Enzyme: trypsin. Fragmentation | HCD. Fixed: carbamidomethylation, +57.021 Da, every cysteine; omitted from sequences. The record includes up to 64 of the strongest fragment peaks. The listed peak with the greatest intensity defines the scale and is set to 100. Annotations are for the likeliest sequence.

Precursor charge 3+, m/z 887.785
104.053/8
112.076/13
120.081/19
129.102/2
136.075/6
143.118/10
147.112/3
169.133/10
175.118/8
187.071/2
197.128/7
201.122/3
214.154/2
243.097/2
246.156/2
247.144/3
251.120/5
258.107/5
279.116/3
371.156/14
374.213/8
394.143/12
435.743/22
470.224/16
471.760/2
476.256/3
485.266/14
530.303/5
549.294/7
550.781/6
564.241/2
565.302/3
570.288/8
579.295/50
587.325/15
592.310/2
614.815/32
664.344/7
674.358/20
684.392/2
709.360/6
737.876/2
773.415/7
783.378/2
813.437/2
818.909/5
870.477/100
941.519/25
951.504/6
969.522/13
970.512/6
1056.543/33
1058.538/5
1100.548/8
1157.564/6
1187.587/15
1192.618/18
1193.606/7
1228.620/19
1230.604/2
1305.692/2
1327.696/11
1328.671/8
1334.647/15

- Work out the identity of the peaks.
  175.118 -> y1; 246.156 -> y2; 374.213 -> y4; 530.303 -> y6; 587.325 -> y7; 674.358 -> y8; 773.415 -> y9; 870.477 -> y10; 435.743 -> y10^2+; 941.519 -> y11; 1056.543 -> y12; 1187.587 -> y13; 1334.647 -> y14; 969.522 -> b8; 485.266 -> b8^2+; 1100.548 -> b9; 550.781 -> b9^2+; 579.295 -> b10^2+; 1228.620 -> b11; 614.815 -> b11^2+; 1327.696 -> b12; 664.344 -> b12^2+; 737.876 -> b13^2+; 951.504 -> b8-H2O; 476.256 -> b8-H2O^2+; 570.288 -> b10-H2O^2+; 169.133 -> int PV-CO; 187.071 -> int DA; 197.128 -> int PV; 247.144 -> int VF; 251.120 -> int FM-CO; 279.116 -> int FM; 394.143 -> int FMD; 104.053 -> M immonium; 120.081 -> F immonium

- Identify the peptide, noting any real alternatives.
  #1 (+42.01)-ELAKEVEKMGAVFMDAPVSGGVGAAR (confidence 95%)

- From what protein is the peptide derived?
  3-hydroxyisobutyrate dehydrogenase, mitochondrial (HIBADH, P31937), residues 142 to 167.

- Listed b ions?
  b8, b9, b10, b11, b12 and b13.

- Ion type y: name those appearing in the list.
  y1, y2, y4, y6, y7, y8, y9, y10, y11, y12, y13 and y14.